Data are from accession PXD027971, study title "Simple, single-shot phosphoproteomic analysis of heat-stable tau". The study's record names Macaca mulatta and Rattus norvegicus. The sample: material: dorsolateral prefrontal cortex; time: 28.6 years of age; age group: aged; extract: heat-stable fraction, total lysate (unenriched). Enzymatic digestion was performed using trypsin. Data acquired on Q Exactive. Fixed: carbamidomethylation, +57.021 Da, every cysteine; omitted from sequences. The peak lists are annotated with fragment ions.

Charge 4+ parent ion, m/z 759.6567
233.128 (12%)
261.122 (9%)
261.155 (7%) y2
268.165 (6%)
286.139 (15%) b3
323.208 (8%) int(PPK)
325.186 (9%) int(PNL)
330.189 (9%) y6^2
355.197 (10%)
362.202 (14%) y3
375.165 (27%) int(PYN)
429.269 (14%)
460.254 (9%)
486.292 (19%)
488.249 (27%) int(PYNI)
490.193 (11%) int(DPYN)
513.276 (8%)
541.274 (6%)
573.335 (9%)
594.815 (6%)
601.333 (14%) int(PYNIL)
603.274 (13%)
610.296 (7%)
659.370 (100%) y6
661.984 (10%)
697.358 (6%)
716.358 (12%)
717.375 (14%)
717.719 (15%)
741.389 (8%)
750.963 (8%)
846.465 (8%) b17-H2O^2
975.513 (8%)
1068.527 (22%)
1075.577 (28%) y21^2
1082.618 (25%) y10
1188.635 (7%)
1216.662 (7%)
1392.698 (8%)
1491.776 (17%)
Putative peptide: GLDPYNILPPKGASGTKEDPNLVPSITNK
Posterior probability: 0.60
Precursor neutral mass: 3034.598 Da